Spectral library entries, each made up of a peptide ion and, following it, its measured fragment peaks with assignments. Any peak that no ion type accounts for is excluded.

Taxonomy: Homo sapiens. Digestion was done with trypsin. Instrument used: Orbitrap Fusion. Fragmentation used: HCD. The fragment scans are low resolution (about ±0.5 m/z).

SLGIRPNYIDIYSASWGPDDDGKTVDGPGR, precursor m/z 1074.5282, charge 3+
m/z = 135.97; rel = 366; assignment = imm(Y)
m/z = 159.14; rel = 245; assignment = imm(W)
m/z = 175.14; rel = 179; assignment = y1
m/z = 201.09; rel = 249; assignment = b2
m/z = 386.19; rel = 999; assignment = y4
m/z = 387.19; rel = 189; assignment = y4 isotope
m/z = 501.24; rel = 177; assignment = y5
m/z = 527.29; rel = 179; assignment = b5
m/z = 565.43; rel = 154; assignment = b10(2+)
m/z = 622.03; rel = 227; assignment = b11(2+)
m/z = 664.76; rel = 170; assignment = y13(2+)
m/z = 693.41; rel = 667; assignment = y14(2+)
m/z = 701.27; rel = 300; assignment = y7
m/z = 703.64; rel = 204; assignment = b12(2+)
m/z = 786.50; rel = 445; assignment = y15(2+)
m/z = 865.39; rel = 249; assignment = y17(2+)
m/z = 886.53; rel = 217; assignment = y9
m/z = 990.61; rel = 191; assignment = y19(2+)
m/z = 1068.65; rel = 258; assignment = prec-H2O(3+)
m/z = 1116.75; rel = 155; assignment = y11
m/z = 1129.63; rel = 459; assignment = b10
m/z = 1130.70; rel = 382; assignment = b10 isotope
m/z = 1242.72; rel = 269; assignment = b11 or y23(2+)
m/z = 1385.59; rel = 485; assignment = y14
m/z = 1386.65; rel = 211; assignment = y14 isotope
m/z = 1418.86; rel = 367; assignment = b26(2+)
Match confidence: 0.90

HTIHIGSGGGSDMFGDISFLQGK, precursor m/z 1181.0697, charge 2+
m/z = 204.21; rel = 310; assignment = y2
m/z = 239.11; rel = 359; assignment = b2
m/z = 314.16; rel = 209; assignment = y3-H2O
m/z = 315.15; rel = 418; assignment = y3-NH3
m/z = 332.18; rel = 660; assignment = y3
m/z = 352.23; rel = 383; assignment = b3
m/z = 445.30; rel = 560; assignment = y4
m/z = 446.23; rel = 85; assignment = y4 isotope
m/z = 461.21; rel = 239; assignment = a4
m/z = 471.21; rel = 95; assignment = b4-H2O
m/z = 489.23; rel = 543; assignment = b4
m/z = 574.30; rel = 265; assignment = a5 or y5-H2O
m/z = 584.38; rel = 146; assignment = b5-H2O
m/z = 592.30; rel = 337; assignment = y5
m/z = 602.33; rel = 650; assignment = b5
m/z = 603.35; rel = 115; assignment = b5 isotope
m/z = 659.38; rel = 136; assignment = b6
m/z = 679.38; rel = 612; assignment = y6
m/z = 680.45; rel = 162; assignment = y6 isotope
m/z = 728.39; rel = 125; assignment = b7-H2O
m/z = 746.25; rel = 90; assignment = b7
m/z = 785.50; rel = 464; assignment = b16(2+) or b8-H2O
m/z = 792.43; rel = 433; assignment = y7
m/z = 793.44; rel = 120; assignment = y7 isotope
m/z = 803.37; rel = 100; assignment = b8
m/z = 842.17; rel = 362; assignment = b17(2+)
m/z = 860.48; rel = 89; assignment = b9
m/z = 885.57; rel = 446; assignment = b18(2+)
m/z = 907.50; rel = 117; assignment = y8
m/z = 959.15; rel = 279; assignment = b19(2+)
m/z = 964.50; rel = 228; assignment = y9
m/z = 965.51; rel = 85; assignment = y9 isotope
m/z = 1005.67; rel = 300; assignment = y20(2+)
m/z = 1112.73; rel = 234; assignment = y22(2+)
m/z = 1119.56; rel = 383; assignment = b12
m/z = 1172.36; rel = 999; assignment = prec-H2O(2+)
m/z = 1242.69; rel = 251; assignment = y11
m/z = 1243.68; rel = 151; assignment = y11 isotope
m/z = 1250.61; rel = 204; assignment = b13
m/z = 1397.61; rel = 157; assignment = b14
m/z = 1569.69; rel = 226; assignment = b16
m/z = 1570.71; rel = 170; assignment = b16 isotope
m/z = 1759.76; rel = 293; assignment = y18
m/z = 1760.78; rel = 209; assignment = y18 isotope
Match confidence: 0.99

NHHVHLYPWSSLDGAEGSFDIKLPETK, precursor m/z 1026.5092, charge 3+
m/z = 129.10; rel = 169; assignment = y1-H2O
m/z = 147.10; rel = 119; assignment = y1
m/z = 235.09; rel = 119; assignment = b2-NH3
m/z = 248.16; rel = 391; assignment = y2
m/z = 252.09; rel = 465; assignment = b2
m/z = 371.22; rel = 199; assignment = b3-H2O
m/z = 389.17; rel = 238; assignment = b3
m/z = 451.26; rel = 123; assignment = b7(2+)
m/z = 474.28; rel = 999; assignment = y4
m/z = 475.28; rel = 263; assignment = y4 isotope
m/z = 488.30; rel = 239; assignment = b4
m/z = 587.36; rel = 284; assignment = y5
m/z = 588.29; rel = 119; assignment = y5 isotope
m/z = 625.28; rel = 189; assignment = b5
m/z = 636.36; rel = 106; assignment = b10(2+)
m/z = 715.42; rel = 232; assignment = y6
m/z = 738.41; rel = 282; assignment = b6
m/z = 739.40; rel = 147; assignment = b6 isotope
m/z = 746.67; rel = 160; assignment = y14(2+)
m/z = 794.11; rel = 230; assignment = b13(2+)
m/z = 822.63; rel = 233; assignment = b14(2+)
m/z = 828.52; rel = 214; assignment = y7
m/z = 829.47; rel = 128; assignment = y7 isotope
m/z = 858.07; rel = 295; assignment = b15(2+)
m/z = 884.43; rel = 148; assignment = b7-NH3
m/z = 901.47; rel = 819; assignment = b7
m/z = 902.46; rel = 404; assignment = b7 isotope
m/z = 922.70; rel = 175; assignment = b16(2+)
m/z = 943.57; rel = 214; assignment = y8
m/z = 1020.78; rel = 235; assignment = prec-H2O(3+)
m/z = 1090.60; rel = 207; assignment = y9
m/z = 1125.84; rel = 233; assignment = b20(2+)
m/z = 1170.86; rel = 149; assignment = y21(2+)
m/z = 1177.62; rel = 120; assignment = y10
m/z = 1234.65; rel = 332; assignment = y11
m/z = 1235.72; rel = 226; assignment = y11 isotope
m/z = 1295.77; rel = 183; assignment = y23(2+)
m/z = 1302.92; rel = 191; assignment = b23(2+)
m/z = 1363.71; rel = 203; assignment = y12
m/z = 1364.72; rel = 165; assignment = y12 isotope
m/z = 1491.77; rel = 175; assignment = y14
m/z = 1492.82; rel = 125; assignment = y14 isotope
m/z = 1606.82; rel = 101; assignment = y15
Match confidence: 0.99